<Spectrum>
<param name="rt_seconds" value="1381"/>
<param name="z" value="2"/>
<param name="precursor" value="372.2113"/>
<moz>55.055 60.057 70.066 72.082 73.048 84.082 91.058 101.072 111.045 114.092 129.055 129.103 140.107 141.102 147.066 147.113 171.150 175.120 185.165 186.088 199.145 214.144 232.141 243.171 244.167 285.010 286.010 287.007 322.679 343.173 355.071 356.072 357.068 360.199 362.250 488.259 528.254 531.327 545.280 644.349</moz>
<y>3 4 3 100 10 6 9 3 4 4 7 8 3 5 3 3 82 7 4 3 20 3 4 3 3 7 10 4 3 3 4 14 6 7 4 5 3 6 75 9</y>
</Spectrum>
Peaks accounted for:
imm. V	72.08
a2	171.15
y5	545.28
b2	199.15
y6	644.35
y1	175.12
y3	360.20
y4	488.26
y2	232.14
y5-NH3	528.25
GQ internal	186.09
y6++	322.68
imm. Q	101.07
y3-NH3	343.17
Possible identities:
1) VVGQQGR (very high, 99%)
Mods: none | Elemental formula: C30H54N12O10 | Theoretical neutral mass: 742.4086 Da | Intensity explained: 70% | Bonds covered: 6 of 6 | Organism: Homo sapiens | Residues the ladder does not order: none

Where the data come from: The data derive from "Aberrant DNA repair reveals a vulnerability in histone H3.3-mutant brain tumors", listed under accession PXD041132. Organism(s): Homo sapiens. Experimental condition: strain: U2OS; material: cells (histone gel bands from total extract). Digestion: trypsin. Peptides were fragmented with HCD and the spectra were recorded on Q Exactive HF.